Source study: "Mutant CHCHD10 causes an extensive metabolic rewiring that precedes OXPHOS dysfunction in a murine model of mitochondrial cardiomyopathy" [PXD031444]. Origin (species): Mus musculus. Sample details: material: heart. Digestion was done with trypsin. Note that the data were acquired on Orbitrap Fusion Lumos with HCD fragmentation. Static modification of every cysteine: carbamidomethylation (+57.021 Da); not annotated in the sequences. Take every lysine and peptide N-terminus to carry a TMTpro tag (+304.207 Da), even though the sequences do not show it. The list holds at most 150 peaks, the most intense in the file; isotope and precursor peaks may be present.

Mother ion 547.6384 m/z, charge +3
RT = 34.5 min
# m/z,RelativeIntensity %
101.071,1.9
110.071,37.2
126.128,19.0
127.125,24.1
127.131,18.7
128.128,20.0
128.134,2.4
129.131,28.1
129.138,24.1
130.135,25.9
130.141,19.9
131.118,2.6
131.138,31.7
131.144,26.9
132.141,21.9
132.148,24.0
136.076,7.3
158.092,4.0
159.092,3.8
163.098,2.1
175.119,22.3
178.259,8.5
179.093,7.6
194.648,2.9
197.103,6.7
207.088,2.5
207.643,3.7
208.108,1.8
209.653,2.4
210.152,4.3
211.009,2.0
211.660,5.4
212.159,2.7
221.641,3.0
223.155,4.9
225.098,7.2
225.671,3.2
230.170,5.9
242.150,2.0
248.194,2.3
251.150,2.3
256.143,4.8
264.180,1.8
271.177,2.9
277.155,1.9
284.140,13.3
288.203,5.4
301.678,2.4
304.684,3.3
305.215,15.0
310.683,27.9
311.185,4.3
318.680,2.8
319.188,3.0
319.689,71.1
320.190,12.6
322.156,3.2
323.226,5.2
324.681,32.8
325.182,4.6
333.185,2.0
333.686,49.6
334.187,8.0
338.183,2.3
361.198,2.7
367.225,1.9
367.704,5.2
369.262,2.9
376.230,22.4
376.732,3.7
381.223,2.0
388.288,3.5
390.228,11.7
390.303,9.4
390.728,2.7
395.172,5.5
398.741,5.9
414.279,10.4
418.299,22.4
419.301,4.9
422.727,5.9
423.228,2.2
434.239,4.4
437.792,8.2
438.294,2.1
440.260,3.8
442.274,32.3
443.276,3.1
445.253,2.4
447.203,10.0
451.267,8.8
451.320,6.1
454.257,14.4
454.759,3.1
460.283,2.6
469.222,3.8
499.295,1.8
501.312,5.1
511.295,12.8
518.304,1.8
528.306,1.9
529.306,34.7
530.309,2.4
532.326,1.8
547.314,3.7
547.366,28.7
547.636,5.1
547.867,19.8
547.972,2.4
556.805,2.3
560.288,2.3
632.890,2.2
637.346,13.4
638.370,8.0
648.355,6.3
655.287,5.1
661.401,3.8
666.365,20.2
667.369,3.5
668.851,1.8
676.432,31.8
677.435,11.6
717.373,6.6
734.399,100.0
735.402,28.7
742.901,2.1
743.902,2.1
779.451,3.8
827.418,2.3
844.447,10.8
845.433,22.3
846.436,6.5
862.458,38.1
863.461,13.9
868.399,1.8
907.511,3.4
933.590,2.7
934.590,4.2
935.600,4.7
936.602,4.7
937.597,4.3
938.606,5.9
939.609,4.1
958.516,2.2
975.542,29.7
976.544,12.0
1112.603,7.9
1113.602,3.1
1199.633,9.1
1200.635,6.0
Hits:
1. HSHIQPWYLR	confident, 99%
PTMs: only the fixed ones
Precursor error: +1.6 ppm
Intensity explained: 69%
Cleavages seen: 9 of 9
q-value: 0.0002
Protein's organism: Mus musculus
Order not shown by the fragments: none
Ion assignments: 101.071 (imm. Q), 110.071 (imm. H), 126.128 (reporter), 127.125 (reporter), 127.131 (reporter), 128.128 (reporter), 128.134 (reporter), 129.131 (reporter), 129.138 (reporter), 130.135 (reporter), 130.141 (reporter), 131.138 (reporter), 131.144 (reporter), 132.141 (reporter), 132.148 (reporter), 136.076 (imm. Y), 158.092 (y1-NH3), 159.092 (imm. W), 175.119 (y1), 197.103 (int SH-CO), 207.088 (int SH-H2O), 221.641 (b1++), 223.155 (int HI-CO), 225.098 (int SH), 242.150 (int IQ), 251.150 (int HI), 256.143 (int PW-CO), 271.177 (y2-NH3), 277.155 (int YL), 284.140 (int PW), 288.203 (y2), 305.215 (intact tag), 324.681 (b3-H2O++), 325.182 (b3-H2O++ iso1), 333.686 (b3++), 334.187 (b3++ iso1), 338.183 (int SHI), 367.704 (y5++), 381.223 (b4-H2O++), 390.228 (b4++), 390.728 (b4++ iso1), 414.279 (a1), 434.239 (y3-NH3), 442.274 (b1), 443.276 (b1 iso1), 445.253 (b5-H2O++), 447.203 (int PWY), 451.267 (y3), 454.257 (b5++), 454.759 (b5++ iso1), 501.312 (a2), 511.295 (b2-H2O), 529.306 (b2), 530.309 (b2 iso1), 547.636 (precursor+++), 547.972 (precursor+++ iso1), 556.805 (y8++), 560.288 (int PWYL), 637.346 (y4), 638.370 (a3), 648.355 (b3-H2O), 666.365 (b3), 667.369 (b3 iso1), 717.373 (y5-NH3), 734.399 (y5), 735.402 (y5 iso1), 779.451 (b4), 845.433 (y6-NH3), 846.436 (y6-NH3 iso1), 862.458 (y6), 863.461 (y6 iso1), 907.511 (b5), 958.516 (y7-NH3), 975.542 (y7), 976.544 (y7 iso1), 1112.603 (y8), 1113.602 (y8 iso1), 1199.633 (y9), 1200.635 (y9 iso1)